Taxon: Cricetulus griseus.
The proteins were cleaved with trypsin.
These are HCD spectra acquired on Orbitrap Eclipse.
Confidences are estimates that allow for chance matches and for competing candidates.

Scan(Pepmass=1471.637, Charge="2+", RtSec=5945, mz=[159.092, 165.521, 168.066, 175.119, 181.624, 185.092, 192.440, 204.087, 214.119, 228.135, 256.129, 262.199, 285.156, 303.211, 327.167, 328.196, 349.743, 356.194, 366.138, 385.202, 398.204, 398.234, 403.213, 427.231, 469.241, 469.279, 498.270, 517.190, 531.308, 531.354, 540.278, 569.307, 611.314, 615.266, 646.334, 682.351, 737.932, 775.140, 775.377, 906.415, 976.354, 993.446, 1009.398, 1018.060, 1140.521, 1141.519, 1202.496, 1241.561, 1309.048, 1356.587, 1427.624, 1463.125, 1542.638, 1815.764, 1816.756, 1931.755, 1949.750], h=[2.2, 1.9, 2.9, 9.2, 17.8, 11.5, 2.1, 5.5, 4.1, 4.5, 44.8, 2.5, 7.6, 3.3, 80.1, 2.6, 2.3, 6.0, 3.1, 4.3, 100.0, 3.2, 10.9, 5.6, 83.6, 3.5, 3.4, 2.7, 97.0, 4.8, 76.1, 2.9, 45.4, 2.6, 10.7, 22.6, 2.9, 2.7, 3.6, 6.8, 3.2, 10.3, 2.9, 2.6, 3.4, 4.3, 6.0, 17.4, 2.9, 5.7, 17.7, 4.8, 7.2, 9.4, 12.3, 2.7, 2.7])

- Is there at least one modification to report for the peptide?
  Yes. To be listed: acetylation on the N-terminus.

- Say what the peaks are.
  303.211 (y2 +RK); 531.308 (y4 +PM); 646.334 (y5 +D); 775.377 (y6 +E); 906.415 (y7 +M); 993.446 (y8 +S); 1140.521 (y9 +F); 1241.561 (y10 +T); 1356.587 (y11 +D); 1427.624 (y12 +A); 1815.764 (y15 +SWD); 185.092 (b2 +(ac)-AA); 256.129 (b3 +A); 327.167 (b4 +A); 398.204 (b5 +A); 469.241 (b6 +A); 540.278 (b7 +A); 611.314 (b8 +A); 682.351 (b9 +A); 228.135 (a3); 1463.125 (precursor-NH3^2); 214.119 (AAA internal); 285.156 (AAAA internal); 385.202 (PMR internal); 159.092 (imm(W)); 1141.519 (y9 M+1); 1816.756 (y15 M+1)

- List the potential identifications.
  (ac)-AAAAAAAAAAGDSDSWDADTFSMEDPMRK
How sure: 0.99

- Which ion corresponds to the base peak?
  m/z 398.204 = b5; the first 5 residues (AAAAA), charge 1+.

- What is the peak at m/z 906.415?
  The ion y7 gives the peak at m/z 906.415; it corresponds to the last 7 residues (MEDPMRK), charge 1+.